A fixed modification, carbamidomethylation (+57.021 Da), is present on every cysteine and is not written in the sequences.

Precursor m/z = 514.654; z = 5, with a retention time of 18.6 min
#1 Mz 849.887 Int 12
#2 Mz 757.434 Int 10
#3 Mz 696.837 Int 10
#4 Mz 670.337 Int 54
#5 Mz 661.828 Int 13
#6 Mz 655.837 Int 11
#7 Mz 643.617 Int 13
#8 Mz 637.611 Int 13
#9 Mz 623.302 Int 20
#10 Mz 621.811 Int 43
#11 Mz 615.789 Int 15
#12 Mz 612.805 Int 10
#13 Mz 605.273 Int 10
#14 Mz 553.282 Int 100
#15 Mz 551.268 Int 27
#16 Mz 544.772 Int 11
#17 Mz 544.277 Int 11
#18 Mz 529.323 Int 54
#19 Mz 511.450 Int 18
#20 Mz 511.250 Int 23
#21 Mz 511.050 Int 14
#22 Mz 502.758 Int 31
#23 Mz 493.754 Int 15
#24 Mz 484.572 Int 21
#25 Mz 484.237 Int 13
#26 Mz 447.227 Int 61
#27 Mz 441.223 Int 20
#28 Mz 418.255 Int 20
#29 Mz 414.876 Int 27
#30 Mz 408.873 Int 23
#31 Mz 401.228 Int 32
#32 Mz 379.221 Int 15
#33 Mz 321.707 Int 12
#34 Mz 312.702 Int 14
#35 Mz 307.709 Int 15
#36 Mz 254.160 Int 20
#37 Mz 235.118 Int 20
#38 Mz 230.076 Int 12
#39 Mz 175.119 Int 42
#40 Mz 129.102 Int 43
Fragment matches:
553.28: y9++
447.23: y11+++
529.32: b4
670.34: y11++
621.81: y10++
175.12: y1
401.23: b3
502.76: y8++
551.27: b9++
414.88: y10+++
511.25: prec-NH3^5
235.12: internal PH
254.16: b2
511.45: prec-NH3^5 isotope
615.79: b10++
379.22: b6++
493.75: b8++
511.05: prec-H2O^5
312.70: b5-H2O++
661.83: y11-NH3++
230.08: internal DN
321.71: b5++
849.89: y14++
544.28: y9-H2O++
544.77: y9-NH3++
612.81: y10-H2O++
757.43: b6
Best match: RPFKIDNDDEPHTSKRDEVDR
Reliability: firm
Mods: none
Monoisotopic mass: 2568.2317 Da
Intensity explained: 75%
Protein match: Inositol hexakisphosphate and diphosphoinositol-pentakisphosphate kinase 2 (PPIP5K2, O43314)
Residues: 923-943
Protein's organism: Homo sapiens
Precursor neutral mass: 2568.234 Da

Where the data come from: Sample: Homo sapiens. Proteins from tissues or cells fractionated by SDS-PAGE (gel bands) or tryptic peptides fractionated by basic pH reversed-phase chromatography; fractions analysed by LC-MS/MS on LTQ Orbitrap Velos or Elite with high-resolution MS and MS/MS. The sample: clinical group: histologically normal; time: fetal; material: heart; extract: basic reversed-phase peptide fractionation; method: basic reversed-phase fractionation, LTQ Orbitrap Elite; fraction: 07. Enzymatic digestion was performed using trypsin. The experiment used HCD for fragmentation.